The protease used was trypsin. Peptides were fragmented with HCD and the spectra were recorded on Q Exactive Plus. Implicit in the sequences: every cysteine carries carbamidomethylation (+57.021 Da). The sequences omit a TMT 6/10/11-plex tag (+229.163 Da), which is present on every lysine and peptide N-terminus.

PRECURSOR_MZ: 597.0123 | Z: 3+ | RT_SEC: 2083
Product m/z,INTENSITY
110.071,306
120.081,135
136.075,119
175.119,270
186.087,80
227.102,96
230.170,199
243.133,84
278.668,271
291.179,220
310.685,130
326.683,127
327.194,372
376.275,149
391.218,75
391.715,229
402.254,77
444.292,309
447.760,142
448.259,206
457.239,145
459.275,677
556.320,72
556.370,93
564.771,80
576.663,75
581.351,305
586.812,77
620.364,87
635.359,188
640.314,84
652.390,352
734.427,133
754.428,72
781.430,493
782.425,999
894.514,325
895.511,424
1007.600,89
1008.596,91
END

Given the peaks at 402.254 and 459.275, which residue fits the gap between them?
A residue mass of 57.021, that of glycine (G), matches the observed gap of 57.021.

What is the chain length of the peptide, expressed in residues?
Its length is 15 residues.

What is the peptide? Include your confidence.
TAGPPEILEAHGIVR
Probability correct: 0.99

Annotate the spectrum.
110.071: imm(H); 175.119: y1; 227.102: PE internal; 230.170: whole tag; 243.133: EI internal; 291.179: y5++; 391.218: y7++; 402.254: b2; 444.292: y4; 447.760: y8++; 459.275: b3; 581.351: y5; 652.390: y6; 754.428: a6; 781.430: y7; 782.425: b6; 894.514: y8; 895.511: b7; 1007.600: y9; 1008.596: b8

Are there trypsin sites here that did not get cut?
Missed cleavages: none.

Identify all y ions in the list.
y1, y4, y5, y6, y7, y8 and y9.

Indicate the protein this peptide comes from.
Triosephosphate isomerase (tpiA, A0ABX6NBZ8), residues 179 to 193.

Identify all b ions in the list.
b2, b3, b6, b7 and b8.